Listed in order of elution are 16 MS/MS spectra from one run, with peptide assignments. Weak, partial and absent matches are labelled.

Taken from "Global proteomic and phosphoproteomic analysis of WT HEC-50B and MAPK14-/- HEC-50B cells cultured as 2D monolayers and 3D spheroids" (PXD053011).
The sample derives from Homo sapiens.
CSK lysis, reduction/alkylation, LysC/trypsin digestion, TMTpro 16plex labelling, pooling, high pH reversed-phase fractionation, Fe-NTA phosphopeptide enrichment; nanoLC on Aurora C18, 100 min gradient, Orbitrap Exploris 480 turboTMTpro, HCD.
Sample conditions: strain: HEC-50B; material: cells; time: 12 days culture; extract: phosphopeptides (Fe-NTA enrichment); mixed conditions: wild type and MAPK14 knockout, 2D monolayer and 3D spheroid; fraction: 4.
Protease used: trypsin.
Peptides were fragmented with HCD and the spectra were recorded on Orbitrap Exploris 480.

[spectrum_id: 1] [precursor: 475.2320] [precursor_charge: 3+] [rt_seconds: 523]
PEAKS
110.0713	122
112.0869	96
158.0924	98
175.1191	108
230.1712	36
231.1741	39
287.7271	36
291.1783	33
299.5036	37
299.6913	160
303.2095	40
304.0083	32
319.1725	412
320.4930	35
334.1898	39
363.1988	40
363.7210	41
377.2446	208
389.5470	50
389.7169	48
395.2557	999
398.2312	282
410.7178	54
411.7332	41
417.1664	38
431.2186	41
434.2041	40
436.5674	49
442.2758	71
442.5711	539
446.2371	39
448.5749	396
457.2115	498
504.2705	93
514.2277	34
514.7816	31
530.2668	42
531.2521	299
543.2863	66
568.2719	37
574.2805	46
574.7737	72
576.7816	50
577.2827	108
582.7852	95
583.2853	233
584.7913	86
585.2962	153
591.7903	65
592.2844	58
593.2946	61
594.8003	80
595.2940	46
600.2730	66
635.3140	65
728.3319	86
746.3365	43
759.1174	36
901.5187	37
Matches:
  [TMTpro]-HRQS[Phospho]PDSGR (95%)
Calculated mass: 1422.6690 Da
Annotation:
* 110.0713 = H immonium
* 112.0869 = R-17 immonium
* 158.0924 = y1-17
* 175.1191 = y1
* 291.1783 = b2-17^2
* 299.6913 = b2^2
* 319.1725 = y3
* 363.7210 = b3^2
* 398.2312 = b4-98^2
* 434.2041 = y4
* 442.2758 = b1
* 442.5711 = p-98^3
* 504.2705 = b6-98^2
* 514.2277 = y5-17
* 531.2521 = y5
* 600.2730 = y6-98
* 728.3319 = y7-98

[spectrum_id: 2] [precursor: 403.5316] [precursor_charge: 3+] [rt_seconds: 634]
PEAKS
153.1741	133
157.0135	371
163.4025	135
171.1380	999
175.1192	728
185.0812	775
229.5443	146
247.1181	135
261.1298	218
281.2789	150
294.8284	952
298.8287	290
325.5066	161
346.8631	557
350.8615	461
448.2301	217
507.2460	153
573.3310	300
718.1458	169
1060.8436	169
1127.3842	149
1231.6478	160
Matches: unknown

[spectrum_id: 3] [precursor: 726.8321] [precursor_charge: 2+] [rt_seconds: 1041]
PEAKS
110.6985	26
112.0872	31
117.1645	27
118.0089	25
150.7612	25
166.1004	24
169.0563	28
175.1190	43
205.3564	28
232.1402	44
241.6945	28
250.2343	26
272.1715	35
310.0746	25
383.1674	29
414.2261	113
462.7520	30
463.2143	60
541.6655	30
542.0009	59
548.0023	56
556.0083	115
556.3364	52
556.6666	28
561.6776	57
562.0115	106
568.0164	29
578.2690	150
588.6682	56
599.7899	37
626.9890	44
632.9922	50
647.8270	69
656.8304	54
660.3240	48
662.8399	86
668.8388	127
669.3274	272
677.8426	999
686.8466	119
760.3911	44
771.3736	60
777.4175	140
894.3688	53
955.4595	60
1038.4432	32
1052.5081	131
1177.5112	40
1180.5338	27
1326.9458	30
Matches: no reliable match

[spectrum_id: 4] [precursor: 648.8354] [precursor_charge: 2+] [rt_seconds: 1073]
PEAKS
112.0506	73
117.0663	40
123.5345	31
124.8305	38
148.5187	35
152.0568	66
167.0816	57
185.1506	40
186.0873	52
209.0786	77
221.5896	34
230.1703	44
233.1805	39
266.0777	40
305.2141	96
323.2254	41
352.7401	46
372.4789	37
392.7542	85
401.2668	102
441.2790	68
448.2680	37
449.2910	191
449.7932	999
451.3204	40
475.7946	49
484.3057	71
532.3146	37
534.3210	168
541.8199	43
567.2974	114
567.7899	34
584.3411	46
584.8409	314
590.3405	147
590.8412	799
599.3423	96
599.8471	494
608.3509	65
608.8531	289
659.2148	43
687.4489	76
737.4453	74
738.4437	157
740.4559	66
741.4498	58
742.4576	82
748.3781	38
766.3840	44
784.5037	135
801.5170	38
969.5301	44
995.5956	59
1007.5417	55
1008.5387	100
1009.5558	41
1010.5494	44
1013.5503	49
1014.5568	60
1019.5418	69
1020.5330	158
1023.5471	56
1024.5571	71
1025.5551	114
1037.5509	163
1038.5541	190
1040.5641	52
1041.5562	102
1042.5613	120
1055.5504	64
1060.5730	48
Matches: no reliable match

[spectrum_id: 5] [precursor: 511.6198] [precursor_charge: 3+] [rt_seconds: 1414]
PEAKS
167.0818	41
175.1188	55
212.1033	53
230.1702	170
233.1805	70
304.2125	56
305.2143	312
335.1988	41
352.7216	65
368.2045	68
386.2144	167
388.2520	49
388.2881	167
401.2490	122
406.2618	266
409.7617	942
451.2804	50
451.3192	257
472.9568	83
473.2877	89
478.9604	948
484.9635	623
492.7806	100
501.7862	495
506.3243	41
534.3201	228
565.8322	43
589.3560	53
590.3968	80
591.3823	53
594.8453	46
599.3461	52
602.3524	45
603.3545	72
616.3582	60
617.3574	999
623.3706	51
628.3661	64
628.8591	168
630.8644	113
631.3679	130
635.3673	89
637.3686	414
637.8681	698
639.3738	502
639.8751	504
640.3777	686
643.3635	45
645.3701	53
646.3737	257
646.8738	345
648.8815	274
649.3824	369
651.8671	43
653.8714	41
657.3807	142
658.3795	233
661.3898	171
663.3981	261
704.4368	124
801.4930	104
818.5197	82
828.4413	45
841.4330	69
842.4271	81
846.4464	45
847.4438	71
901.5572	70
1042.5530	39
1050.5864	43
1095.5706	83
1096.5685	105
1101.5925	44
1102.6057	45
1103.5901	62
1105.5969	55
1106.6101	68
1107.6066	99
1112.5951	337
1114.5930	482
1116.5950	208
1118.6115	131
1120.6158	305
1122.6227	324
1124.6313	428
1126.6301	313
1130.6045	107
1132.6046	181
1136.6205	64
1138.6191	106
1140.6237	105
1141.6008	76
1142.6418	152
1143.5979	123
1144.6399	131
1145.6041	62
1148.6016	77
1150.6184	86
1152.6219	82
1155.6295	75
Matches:
  [TMTpro]-TQT[Phospho]PNRK[TMTpro] (75%)
Annotation:
* 304.2125 = y2^2
* 305.2143 = tag ion
* 352.7216 = y3-17^2
* 368.2045 = internal PNR
* 401.2490 = y4-17^2
* 406.2618 = b1
* 409.7617 = y4^2
* 451.2804 = y5-98^2
* 451.3192 = y1
* 478.9604 = p-98^3
* 492.7806 = b6-98^2
* 506.3243 = a2
* 534.3201 = b2
* 590.3968 = y2-17
* 617.3574 = b3-98
* 704.4368 = y3-17
* 801.4930 = y4-17
* 818.5197 = y4
* 901.5572 = y5-98

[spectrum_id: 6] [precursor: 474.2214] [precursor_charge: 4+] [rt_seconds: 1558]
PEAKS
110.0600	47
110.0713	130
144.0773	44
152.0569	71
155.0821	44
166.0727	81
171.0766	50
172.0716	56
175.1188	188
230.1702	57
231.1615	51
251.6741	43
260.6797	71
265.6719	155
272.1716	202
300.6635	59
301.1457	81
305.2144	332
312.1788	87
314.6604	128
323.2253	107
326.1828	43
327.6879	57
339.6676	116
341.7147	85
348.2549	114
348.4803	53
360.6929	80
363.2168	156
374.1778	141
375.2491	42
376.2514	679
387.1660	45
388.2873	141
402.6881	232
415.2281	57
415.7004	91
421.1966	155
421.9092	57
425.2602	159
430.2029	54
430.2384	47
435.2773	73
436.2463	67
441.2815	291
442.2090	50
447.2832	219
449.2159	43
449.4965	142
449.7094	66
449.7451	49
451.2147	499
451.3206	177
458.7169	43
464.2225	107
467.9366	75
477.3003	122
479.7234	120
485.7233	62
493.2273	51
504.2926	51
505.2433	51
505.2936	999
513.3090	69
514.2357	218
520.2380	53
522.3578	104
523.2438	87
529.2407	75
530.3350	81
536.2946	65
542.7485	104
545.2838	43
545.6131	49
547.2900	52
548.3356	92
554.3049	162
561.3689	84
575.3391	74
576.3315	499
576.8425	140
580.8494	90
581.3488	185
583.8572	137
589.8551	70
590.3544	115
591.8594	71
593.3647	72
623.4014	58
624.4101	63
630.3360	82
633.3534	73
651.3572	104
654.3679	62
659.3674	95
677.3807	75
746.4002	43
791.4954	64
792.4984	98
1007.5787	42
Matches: unknown

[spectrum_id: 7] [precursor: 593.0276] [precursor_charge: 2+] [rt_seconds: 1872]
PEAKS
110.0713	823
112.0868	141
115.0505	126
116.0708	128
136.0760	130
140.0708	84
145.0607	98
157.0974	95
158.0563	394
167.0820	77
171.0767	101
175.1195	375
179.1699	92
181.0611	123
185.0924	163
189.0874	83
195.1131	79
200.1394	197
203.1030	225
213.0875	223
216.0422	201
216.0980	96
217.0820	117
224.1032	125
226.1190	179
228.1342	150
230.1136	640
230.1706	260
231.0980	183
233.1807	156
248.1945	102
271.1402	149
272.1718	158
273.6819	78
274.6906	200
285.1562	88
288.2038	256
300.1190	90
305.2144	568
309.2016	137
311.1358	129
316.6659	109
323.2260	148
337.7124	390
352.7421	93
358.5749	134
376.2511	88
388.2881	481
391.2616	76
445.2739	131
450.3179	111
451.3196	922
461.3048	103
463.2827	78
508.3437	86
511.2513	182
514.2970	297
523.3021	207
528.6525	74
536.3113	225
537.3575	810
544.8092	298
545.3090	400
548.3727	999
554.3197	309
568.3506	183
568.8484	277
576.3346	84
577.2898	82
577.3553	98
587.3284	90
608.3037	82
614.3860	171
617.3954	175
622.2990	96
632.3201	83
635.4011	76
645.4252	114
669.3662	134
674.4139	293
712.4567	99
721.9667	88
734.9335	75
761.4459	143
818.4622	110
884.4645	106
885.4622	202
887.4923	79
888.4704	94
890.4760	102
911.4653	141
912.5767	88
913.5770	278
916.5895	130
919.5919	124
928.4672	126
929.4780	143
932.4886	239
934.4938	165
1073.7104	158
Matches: unknown

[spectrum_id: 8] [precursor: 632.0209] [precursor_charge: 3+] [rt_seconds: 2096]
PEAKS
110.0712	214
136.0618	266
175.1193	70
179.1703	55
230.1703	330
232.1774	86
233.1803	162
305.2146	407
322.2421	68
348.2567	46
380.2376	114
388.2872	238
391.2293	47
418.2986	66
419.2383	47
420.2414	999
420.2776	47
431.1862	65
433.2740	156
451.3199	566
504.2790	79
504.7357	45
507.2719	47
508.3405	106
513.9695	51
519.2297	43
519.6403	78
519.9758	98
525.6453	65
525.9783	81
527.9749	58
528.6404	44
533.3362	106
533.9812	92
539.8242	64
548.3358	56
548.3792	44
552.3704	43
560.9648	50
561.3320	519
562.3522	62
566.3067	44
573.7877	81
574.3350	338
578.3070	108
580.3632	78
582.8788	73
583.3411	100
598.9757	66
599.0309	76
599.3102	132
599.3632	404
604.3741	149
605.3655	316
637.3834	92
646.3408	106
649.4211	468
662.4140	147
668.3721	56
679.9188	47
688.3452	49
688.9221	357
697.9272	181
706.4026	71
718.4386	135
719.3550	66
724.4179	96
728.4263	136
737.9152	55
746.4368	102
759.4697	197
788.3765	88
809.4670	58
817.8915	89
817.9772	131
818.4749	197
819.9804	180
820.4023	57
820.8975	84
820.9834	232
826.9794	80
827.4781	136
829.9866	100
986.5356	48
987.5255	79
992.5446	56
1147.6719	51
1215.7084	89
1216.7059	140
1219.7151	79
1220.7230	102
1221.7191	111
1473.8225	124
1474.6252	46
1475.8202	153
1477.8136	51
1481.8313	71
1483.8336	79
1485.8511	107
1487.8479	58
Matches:
  [TMTpro]-DPEK[TMTpro]S[Phospho]PTK[TMTpro] (85%)
Calculated mass: 1893.0430 Da
Annotation:
* 305.2146 = tag ion
* 420.2414 = b1
* 451.3199 = y1
* 539.8242 = b4^2
* 552.3704 = y2
* 574.3350 = b5-98^2
* 599.3632 = p-98^3
* 646.3408 = b3
* 649.4211 = y3
* 688.9221 = y7-98^2
* 718.4386 = y4-98
* 737.9152 = y7^2
* 1147.6719 = b5-98

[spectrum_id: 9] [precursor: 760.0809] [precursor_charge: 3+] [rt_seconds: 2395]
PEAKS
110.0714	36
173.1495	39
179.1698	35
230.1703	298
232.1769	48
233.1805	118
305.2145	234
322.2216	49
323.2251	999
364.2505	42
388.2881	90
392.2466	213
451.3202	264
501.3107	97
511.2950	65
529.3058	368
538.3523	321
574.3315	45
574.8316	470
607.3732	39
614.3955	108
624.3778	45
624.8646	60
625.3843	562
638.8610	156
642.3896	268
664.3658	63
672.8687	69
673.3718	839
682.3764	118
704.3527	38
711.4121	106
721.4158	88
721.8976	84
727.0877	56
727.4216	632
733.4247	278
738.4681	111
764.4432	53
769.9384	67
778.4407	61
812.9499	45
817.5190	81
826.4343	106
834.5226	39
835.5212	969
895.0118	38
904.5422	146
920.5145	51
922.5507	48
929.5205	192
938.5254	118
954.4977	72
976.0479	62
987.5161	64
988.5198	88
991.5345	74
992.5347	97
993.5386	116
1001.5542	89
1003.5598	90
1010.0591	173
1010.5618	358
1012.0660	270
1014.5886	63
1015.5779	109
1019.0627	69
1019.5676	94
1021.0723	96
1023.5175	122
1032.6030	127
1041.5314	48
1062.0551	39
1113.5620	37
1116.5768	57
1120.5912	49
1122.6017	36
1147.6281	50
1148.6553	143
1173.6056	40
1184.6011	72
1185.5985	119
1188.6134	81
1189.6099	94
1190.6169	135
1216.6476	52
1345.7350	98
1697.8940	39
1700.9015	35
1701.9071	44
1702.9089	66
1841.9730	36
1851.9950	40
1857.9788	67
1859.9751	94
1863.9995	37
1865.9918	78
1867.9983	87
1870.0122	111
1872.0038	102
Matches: no confident match

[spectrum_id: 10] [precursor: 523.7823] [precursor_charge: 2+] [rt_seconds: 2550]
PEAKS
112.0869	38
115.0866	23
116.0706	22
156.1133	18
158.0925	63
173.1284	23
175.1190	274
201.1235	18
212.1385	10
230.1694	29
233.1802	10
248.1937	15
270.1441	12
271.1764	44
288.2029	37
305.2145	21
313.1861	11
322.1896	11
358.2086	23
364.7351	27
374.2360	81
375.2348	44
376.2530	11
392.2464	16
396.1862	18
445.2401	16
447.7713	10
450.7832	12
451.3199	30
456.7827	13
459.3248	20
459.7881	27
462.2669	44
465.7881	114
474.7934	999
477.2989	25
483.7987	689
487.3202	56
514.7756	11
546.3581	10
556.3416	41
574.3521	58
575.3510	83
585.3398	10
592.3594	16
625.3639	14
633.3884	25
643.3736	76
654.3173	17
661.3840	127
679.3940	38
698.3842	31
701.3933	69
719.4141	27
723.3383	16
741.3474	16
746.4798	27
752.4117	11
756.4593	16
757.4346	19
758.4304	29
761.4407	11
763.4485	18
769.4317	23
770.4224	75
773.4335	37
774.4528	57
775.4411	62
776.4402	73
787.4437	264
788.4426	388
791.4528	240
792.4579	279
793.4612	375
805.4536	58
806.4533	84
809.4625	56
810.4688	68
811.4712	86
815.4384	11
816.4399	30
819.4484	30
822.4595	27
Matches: no confident match

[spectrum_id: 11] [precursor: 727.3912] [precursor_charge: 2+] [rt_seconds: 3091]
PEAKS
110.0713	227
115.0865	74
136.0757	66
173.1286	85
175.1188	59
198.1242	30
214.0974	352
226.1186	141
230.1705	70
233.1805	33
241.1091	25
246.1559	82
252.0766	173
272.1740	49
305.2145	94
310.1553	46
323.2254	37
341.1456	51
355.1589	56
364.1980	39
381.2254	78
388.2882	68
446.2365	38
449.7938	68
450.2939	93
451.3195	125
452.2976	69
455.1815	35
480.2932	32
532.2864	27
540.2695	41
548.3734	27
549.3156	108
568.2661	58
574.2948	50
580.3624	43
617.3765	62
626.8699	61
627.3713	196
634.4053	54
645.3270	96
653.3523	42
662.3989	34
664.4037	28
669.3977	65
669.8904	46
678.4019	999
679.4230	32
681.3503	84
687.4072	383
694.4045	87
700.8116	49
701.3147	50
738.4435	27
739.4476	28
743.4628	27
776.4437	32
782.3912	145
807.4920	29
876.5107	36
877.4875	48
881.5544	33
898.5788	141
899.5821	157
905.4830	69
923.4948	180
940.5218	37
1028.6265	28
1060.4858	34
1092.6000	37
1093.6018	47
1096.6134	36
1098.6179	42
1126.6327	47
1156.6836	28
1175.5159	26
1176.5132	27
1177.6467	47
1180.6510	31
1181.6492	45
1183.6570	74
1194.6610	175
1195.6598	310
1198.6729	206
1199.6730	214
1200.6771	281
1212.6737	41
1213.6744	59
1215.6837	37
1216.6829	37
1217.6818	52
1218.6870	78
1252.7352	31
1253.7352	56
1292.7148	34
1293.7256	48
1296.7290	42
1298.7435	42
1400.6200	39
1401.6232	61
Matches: unassigned

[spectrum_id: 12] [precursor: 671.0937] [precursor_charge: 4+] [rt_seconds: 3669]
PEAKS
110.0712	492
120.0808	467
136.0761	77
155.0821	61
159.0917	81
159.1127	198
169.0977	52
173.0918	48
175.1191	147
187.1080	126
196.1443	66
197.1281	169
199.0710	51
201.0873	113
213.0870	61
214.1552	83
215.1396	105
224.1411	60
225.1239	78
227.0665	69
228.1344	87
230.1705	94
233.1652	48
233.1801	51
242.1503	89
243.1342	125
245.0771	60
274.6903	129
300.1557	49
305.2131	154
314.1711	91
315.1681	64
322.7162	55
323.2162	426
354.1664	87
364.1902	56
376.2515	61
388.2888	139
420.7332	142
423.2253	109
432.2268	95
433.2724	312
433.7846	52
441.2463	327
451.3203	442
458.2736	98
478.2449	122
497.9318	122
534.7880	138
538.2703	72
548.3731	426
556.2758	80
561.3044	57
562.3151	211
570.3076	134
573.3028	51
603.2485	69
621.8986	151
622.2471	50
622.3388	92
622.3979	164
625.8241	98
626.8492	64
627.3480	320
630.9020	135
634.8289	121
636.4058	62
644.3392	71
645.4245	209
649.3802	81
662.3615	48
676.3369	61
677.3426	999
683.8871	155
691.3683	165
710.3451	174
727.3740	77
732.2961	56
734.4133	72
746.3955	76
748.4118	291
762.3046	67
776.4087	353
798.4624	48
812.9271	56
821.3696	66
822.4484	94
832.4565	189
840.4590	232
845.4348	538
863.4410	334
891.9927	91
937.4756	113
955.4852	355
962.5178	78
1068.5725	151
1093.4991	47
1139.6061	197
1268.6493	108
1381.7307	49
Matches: no reliable match

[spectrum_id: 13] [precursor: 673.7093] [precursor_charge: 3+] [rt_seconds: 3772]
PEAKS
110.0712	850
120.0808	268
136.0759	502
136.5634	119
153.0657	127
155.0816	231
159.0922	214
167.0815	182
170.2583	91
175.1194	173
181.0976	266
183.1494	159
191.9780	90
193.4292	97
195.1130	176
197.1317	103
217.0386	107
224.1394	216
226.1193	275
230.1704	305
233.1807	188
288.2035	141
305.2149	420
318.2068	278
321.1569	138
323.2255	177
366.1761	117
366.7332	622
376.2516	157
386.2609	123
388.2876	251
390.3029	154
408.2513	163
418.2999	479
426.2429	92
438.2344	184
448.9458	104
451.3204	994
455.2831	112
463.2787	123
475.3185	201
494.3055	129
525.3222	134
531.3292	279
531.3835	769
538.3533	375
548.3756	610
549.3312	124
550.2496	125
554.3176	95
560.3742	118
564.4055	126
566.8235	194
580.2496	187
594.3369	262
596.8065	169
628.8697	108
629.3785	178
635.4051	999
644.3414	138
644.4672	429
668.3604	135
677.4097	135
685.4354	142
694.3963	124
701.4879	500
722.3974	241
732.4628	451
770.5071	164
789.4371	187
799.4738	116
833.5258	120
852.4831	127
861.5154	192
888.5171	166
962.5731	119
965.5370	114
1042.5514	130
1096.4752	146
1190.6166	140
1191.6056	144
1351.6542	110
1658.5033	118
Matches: no confident match

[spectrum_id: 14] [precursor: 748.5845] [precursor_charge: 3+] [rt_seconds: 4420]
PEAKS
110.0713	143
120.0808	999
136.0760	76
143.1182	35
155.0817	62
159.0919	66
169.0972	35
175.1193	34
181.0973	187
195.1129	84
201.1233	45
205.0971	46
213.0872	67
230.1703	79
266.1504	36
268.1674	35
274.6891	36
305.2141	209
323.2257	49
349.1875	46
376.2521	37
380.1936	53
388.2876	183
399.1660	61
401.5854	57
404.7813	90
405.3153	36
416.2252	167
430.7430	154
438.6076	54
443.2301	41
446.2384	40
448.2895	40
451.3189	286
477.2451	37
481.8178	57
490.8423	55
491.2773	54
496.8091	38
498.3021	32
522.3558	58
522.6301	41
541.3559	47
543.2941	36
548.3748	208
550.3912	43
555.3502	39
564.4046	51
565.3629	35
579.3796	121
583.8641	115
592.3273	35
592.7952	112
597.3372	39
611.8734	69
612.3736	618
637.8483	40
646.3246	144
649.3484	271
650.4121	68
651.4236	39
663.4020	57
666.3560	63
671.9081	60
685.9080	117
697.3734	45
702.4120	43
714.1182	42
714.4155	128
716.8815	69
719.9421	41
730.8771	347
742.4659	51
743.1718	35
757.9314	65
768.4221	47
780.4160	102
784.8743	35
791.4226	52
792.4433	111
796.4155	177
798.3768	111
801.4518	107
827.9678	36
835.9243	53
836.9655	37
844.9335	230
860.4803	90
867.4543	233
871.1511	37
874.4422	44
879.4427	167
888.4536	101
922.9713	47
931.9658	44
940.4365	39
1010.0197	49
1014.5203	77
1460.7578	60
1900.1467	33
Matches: none found

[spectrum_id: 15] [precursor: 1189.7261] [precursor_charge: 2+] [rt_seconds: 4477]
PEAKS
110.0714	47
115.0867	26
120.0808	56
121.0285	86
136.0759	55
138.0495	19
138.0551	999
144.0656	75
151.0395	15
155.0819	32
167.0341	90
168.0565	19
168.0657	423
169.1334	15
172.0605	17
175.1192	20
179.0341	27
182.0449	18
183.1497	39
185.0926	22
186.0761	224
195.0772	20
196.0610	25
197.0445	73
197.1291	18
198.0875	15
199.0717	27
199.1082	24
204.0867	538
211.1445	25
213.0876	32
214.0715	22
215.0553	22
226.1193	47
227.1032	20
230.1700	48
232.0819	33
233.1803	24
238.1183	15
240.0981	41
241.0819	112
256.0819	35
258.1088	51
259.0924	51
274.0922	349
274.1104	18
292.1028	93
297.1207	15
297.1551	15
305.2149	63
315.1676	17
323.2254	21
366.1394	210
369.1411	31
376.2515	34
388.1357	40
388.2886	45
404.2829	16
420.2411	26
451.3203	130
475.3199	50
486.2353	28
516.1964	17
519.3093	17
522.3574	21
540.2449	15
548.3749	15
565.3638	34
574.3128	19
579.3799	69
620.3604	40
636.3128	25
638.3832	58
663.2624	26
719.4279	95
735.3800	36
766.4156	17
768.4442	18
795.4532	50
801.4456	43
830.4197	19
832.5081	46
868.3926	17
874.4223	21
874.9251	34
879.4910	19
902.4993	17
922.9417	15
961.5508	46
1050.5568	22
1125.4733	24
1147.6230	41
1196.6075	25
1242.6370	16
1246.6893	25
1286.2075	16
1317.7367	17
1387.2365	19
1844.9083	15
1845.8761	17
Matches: unidentified

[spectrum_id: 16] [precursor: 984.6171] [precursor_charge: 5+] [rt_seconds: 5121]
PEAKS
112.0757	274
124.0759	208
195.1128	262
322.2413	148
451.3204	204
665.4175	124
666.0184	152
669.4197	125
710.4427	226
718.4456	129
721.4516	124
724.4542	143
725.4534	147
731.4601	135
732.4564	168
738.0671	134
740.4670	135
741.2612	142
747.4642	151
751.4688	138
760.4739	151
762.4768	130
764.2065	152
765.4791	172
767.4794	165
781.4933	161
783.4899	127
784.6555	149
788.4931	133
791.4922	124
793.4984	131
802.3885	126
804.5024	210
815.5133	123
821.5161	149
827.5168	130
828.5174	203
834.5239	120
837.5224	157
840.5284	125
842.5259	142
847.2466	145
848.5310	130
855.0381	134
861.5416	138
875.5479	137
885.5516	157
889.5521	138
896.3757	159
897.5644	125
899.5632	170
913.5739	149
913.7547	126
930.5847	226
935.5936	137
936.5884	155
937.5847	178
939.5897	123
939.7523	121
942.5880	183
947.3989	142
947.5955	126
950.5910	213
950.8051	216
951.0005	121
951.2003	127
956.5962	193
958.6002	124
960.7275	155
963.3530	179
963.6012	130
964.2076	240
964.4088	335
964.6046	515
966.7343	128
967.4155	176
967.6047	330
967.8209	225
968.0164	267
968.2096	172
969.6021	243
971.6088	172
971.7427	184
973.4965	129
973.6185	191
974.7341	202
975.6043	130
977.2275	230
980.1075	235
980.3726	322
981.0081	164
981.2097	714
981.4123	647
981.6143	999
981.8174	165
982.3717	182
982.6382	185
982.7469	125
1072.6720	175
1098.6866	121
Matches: unknown